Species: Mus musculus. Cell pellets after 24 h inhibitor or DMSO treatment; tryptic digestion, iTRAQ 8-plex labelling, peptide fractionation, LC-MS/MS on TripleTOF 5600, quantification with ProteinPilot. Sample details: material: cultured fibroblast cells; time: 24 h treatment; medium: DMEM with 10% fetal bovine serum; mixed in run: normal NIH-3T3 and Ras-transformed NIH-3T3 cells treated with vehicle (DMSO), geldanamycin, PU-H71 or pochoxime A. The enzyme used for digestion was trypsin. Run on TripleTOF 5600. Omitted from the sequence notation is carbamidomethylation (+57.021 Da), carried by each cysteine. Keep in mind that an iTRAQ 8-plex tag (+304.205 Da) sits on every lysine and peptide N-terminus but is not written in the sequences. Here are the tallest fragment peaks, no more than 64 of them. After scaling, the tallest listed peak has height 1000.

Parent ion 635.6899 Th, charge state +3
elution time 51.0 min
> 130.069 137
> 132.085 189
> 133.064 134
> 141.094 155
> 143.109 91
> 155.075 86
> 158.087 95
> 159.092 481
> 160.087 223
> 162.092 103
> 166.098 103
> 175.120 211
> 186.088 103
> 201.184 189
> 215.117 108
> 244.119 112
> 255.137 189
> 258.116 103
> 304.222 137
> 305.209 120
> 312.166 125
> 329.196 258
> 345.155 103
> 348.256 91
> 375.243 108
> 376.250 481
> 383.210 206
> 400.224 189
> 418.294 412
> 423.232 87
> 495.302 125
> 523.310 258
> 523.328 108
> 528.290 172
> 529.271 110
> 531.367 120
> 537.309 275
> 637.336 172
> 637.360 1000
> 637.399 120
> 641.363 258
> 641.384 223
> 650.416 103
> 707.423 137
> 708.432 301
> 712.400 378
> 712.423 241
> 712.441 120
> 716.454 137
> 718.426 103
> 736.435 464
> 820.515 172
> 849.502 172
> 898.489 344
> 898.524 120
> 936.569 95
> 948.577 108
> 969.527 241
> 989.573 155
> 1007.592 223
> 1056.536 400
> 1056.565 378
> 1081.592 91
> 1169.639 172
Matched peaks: 175.120 y1, 329.196 y3, 400.224 y4, 528.290 y5, 641.363 y6, 712.400 y7, 898.489 y8, 969.527 y9, 1056.565 y10, 1169.639 y11, 376.250 b1, 523.310 b2, 637.360 b3, 736.435 b4, 849.502 b5, 1007.592 b7, 312.166 y3-NH3, 383.210 y4-NH3, 718.426 b4-H2O, 989.573 b7-H2O, 348.256 a1, 708.432 a4, 345.155 internal SAW, 159.092 immonium W
Matches:
- AFNVISAWALQAGPR, 99%
Modified residues: only the fixed ones; Formula: C81[13C]7H137N24[15N]O22; Calculated monoisotopic mass: 1904.0575 Da; Precursor error: -5.1 ppm; Share of listed intensity explained: 53%; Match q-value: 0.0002; Protein: Metalloreductase STEAP3 (Steap3, Q8CI59); Protein positions: 145-159; Organism: Mus musculus; Neutral mass: 1904.048 Da